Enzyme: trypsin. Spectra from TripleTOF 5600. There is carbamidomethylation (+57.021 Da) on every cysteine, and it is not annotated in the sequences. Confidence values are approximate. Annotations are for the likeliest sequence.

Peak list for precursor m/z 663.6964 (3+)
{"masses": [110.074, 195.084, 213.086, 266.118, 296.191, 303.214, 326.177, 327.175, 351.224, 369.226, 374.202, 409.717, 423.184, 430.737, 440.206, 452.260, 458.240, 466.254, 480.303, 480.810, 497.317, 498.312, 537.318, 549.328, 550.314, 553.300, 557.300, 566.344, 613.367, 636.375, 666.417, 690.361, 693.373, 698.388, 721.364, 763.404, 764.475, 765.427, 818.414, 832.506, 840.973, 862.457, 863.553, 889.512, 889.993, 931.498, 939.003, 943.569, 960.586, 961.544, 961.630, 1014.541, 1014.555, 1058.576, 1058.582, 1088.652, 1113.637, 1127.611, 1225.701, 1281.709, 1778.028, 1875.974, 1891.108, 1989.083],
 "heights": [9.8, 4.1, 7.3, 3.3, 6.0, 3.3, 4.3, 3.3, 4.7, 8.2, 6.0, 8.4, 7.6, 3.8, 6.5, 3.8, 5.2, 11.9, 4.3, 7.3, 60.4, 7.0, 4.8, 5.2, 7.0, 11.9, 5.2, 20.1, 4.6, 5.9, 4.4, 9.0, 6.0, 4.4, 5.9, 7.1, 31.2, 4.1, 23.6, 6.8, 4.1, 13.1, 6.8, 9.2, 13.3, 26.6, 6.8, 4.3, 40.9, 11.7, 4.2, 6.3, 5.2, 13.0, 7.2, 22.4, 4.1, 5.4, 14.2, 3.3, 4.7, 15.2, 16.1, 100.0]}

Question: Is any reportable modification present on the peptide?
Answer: Yes - phosphorylation on S14.

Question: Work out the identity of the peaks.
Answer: 303.21 (y2); 497.32 (y4); 862.46 (y7); 1058.58 (y9); 1875.97 (y17); 326.18 (b3); 553.30 (b5); 430.74 (b8^2); 931.50 (b9); 466.25 (b9^2); 1127.61 (b11); 566.34 (y5-98); 764.48 (y7-98); 863.55 (y8-98); 960.59 (y9-98); 480.81 (y9-98^2); 1088.65 (y11-98); 1225.70 (y12-98); 613.37 (y12-98^2); 840.97 (y16-98^2); 1778.03 (y17-98); 889.51 (y17-98^2); 213.09 (int PD); 690.36 (int PDLNLH); 110.07 (immonium H)

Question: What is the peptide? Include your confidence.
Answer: IPDLNLHGAPVVVS[Phospho]PPRK - 0.99

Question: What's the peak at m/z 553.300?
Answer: The annotation at m/z 553.300 is b5, which stands for the first 5 residues (IPDLN), charge 1+.

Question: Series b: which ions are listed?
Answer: b3, b5, b8, b9 and b11.

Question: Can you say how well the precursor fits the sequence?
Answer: The m/z calculates to 663.6942, so the error is +3.3 ppm.